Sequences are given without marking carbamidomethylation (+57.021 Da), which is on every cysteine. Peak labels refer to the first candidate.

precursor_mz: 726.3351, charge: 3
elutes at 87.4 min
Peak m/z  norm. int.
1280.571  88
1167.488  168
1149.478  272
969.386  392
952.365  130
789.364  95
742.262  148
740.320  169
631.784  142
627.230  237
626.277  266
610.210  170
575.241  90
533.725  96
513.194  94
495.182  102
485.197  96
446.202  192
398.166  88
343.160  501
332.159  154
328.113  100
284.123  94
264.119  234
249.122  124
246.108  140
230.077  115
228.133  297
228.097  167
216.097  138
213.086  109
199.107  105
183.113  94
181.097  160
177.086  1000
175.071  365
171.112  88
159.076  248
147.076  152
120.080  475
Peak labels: 177.086 -> y2 +SA, 264.119 -> y3 +S, 228.133 -> b2 +IN, 343.160 -> b3 +D, 626.277 -> b6 +PDA, 740.320 -> b7 +N, 969.386 -> b9 +ND, 1167.488 -> b11 +PT, 1280.571 -> b12 +L, 159.076 -> y2-18, 246.108 -> y3-18, 952.365 -> b9-17, 1149.478 -> b11-18, 147.076 -> internal SS-28, 171.112 -> internal PT-28, 175.071 -> internal SS, 181.097 -> internal PT-18, 199.107 -> internal PT, 213.086 -> internal DP, 216.097 -> internal NT, 230.077 -> internal ND, 249.122 -> internal TF, 284.123 -> internal PDA, 328.113 -> internal DPD, 398.166 -> internal PDAN, 120.080 -> imm. F
Candidates, best first:
#1 INDPDANNDPTLVNTFTASSA 90%
Modifications: none
Explained intensity: 76%
Bonds covered: 9 of 20
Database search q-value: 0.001
From protein: Uncharacterized protein (NVIE_016740, A0A060HS03)
Taxon: Nitrososphaera viennensis
Precursor neutral mass: 2175.983 Da
Cleavage: one end was not made by the enzyme
Stretches of unproven order: I1-N2, P4-A6, N8-D9, P10-T11, V13-A18, S20-A21

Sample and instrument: Species: Nitrososphaera viennensis EN76. The study investigates the subunit composition and structure of the archaeal ammonia monooxygenase (AMO) complex. This dataset holds the in-gel DSSO cross-linking of the AMO band cut from a blue-native PAGE gel of Nitrososphaera viennensis membrane extracts, one sample measured with and without FAIMS at several compensation voltages. Recorded for this sample: strain: EN76; material: membrane protein complex (ammonia monooxygenase band); treatment: DSSO cross-linking; medium: freshwater medium with ammonium chloride and pyruvate, continuous culture; extract: DDM membrane extract, BN-PAGE band 7. Proteins were subjected to digestion with trypsin. These are HCD spectra acquired on Q Exactive HF.